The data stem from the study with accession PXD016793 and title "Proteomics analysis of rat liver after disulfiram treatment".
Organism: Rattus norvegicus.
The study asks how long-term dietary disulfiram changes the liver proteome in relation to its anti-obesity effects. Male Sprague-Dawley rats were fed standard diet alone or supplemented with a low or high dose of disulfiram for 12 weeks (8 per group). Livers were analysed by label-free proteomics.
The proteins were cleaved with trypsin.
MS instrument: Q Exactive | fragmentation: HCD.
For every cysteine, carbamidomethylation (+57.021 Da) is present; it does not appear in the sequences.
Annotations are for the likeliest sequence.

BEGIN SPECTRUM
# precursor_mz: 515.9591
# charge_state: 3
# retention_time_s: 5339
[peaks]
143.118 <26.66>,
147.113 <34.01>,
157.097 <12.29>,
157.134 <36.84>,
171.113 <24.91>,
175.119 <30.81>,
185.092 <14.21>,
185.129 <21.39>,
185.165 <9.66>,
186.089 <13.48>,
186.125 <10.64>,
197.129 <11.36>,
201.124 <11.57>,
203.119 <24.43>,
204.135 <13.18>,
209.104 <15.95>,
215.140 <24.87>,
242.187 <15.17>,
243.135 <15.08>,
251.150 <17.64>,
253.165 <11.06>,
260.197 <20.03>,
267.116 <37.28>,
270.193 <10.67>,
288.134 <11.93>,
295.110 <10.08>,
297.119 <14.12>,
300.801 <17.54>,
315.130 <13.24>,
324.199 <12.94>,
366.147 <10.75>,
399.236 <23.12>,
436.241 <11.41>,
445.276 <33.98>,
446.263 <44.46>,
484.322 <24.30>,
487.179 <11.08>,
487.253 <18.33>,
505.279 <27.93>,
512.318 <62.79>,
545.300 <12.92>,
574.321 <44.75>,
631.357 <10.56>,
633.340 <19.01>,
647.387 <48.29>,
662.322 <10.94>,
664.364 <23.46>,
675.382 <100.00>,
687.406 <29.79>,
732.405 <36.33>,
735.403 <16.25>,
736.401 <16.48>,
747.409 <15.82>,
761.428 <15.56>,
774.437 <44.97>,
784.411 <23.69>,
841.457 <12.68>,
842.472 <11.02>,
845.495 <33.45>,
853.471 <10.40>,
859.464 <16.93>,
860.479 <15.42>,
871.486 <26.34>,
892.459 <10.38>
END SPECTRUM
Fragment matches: y1 +K = 147.113 | y2 +L = 260.197 | y4 +GQ = 445.276 | y5 +E = 574.321 | y6 +L = 687.406 | y7 +S = 774.437 | y8 +P = 871.486 | b2 +LR = 270.193 | b3 +E = 399.236 | b4 +L = 512.318 | b5 +Y = 675.382 | b7 +PS = 859.464 | y2-H2O = 242.187 | y8-H2O = 853.471 | b2-NH3 = 253.165 | b7-H2O = 841.457 | a4 = 484.322 | a5 = 647.387 | internal EGQ-H2O = 297.119 | internal EGQ = 315.130
Assignment: LRELYPSLEGQLK - confident, 99%
Elemental formula: C70H116N18O21; Calculated monoisotopic mass: 1544.8562 Da; Precursor mass error: -0.5 ppm; Explained intensity: 42%; Bond coverage: 10 of 12; Order not fixed by the main ion series: L1-R2, G10-Q11